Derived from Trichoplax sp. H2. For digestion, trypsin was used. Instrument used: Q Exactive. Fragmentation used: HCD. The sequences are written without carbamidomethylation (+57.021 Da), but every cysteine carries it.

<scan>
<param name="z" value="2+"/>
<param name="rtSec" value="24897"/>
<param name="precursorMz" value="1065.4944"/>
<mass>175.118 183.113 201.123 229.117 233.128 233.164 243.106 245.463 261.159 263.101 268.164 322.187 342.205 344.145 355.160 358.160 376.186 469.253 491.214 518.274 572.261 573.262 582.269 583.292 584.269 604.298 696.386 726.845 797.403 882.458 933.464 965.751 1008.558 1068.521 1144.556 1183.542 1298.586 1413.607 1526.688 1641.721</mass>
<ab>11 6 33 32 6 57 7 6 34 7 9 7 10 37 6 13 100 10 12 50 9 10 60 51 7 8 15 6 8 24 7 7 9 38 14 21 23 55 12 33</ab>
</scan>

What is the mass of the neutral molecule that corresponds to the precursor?
2128.974 Da. Working: subtract the proton mass 1.00728 from the m/z, then multiply by 2.

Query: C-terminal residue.
Arginine (R)

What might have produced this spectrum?
LFDIDIDDDGEWINFFR - secure

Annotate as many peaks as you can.
175.118 (y(1)), 201.123 (internal-DI-CO), 229.117 (internal-DI), 233.164 (a(2)), 261.159 (b(2)), 263.101 (internal-FD), 322.187 (y(2)), 342.205 (internal-IDI), 344.145 (internal-DID), 376.186 (b(3)), 469.253 (y(3)), 491.214 (internal-FDID), 583.292 (y(4)), 604.298 (b(5)), 696.386 (y(5)), 882.458 (y(6)), 1068.521 (y(8)), 1183.542 (y(9)), 1298.586 (y(10)), 1413.607 (y(11)), 1526.688 (y(12)), 1641.721 (y(13))

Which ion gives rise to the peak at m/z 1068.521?
That peak, m/z 1068.521, is y(8): the last 8 residues (GEWINFFR), charge 1+.

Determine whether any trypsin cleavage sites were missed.
There are none.